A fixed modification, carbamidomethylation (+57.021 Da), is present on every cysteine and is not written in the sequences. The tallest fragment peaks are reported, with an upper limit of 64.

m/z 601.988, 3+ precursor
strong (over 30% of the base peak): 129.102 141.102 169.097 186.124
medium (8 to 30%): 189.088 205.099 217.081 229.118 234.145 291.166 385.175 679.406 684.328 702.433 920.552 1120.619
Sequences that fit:
- APSEADLAEIQKLFGKS (strong)
Molecular formula: C80H130N20O27
Monoisotopic mass: 1802.9414 Da
Explained intensity: 69%
Bonds covered: 7 of 16
Protein: Signal recognition particle protein (ffh, A0AAD3ZZP9)
Protein positions: 505-521
Measured neutral mass: 1802.942 Da
Stretches of unproven order: A1-P2, S3-E4, A5-L7, A8-E9, I10-Q11, K12-F14, K16-S17
Peak annotations: 141.102 = a2+, 169.097 = b2+, 186.124 = GK internal, 189.088 = SE-CO internal, 205.099 = FG internal, 217.081 = SE internal, 229.118 = DL internal, 234.145 = y2+, 291.166 = y3+, 385.175 = b4+, 679.406 = y6+, 684.328 = b7+, 920.552 = y8+, 1120.619 = y10+

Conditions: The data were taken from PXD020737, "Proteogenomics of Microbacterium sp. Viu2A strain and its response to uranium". Origin (species): Microbacterium sp. The sample: strain: Viu2A. Digestion protease: trypsin. The spectra were recorded on Q Exactive HF.